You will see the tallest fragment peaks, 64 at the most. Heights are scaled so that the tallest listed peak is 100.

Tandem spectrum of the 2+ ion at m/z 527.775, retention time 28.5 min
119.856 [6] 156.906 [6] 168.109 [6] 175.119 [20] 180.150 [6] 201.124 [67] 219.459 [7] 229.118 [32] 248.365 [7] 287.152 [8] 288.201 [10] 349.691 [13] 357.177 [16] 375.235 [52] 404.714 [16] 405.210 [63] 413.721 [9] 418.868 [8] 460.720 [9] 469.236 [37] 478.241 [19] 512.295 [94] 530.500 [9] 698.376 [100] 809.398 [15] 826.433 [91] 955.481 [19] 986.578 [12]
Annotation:
175.119	y1
288.201	y2
375.235	y3
512.295	y4
698.376	y5
349.691	y5(2+)
826.433	y6
413.721	y6(2+)
955.481	y7
478.241	y7(2+)
229.118	b2
357.177	b3
809.398	y6-17
404.714	y6-18(2+)
405.210	y6-17(2+)
469.236	y7-18(2+)
201.124	a2
Call: VEQWHSLR
ID confidence: 99%
PTMs: none
Theoretical neutral mass: 1053.5356 Da
Intensity explained: 89%
Bonds covered: 7 of 7
Protein match: Synaptotagmin-17 (SYT17, Q9BSW7)
Residues: 451-458
Precursor neutral mass: 1053.535 Da

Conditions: Source organism: Homo sapiens. Fragmented by HCD.